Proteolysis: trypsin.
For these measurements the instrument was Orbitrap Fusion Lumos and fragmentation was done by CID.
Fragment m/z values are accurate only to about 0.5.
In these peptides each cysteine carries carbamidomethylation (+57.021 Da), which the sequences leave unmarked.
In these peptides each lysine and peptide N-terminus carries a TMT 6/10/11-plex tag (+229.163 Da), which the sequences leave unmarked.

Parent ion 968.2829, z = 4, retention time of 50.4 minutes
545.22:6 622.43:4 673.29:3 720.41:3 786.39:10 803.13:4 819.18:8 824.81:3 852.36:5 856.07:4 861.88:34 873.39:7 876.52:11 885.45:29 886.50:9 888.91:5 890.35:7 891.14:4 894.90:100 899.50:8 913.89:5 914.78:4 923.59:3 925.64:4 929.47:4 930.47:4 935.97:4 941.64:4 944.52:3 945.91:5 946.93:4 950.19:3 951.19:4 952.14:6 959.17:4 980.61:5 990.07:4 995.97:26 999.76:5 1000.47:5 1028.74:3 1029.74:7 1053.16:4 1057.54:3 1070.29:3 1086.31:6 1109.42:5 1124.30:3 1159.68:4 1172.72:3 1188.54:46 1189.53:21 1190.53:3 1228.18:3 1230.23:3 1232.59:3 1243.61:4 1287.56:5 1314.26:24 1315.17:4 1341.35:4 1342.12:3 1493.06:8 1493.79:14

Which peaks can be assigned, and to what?
873.39 y7, 944.52 y8, 1188.54 y10, 1287.56 y11, 1172.72 y18++, 1230.23 y19++, 1314.26 y21++, 876.52 y21+++, 1493.79 y24++, 995.97 y24+++, 545.22 b3, 786.39 b5, 885.45 b6, 1243.61 b9, 1159.68 b17++, 1228.18 b18++, 819.18 b18+++, 861.88 b19+++, 894.90 b20+++, 886.50 b6 iso1, 1189.53 y10 iso1

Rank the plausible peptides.
SLDIQVPNFPADETKGFHQVPFAPIVFIER, 0.99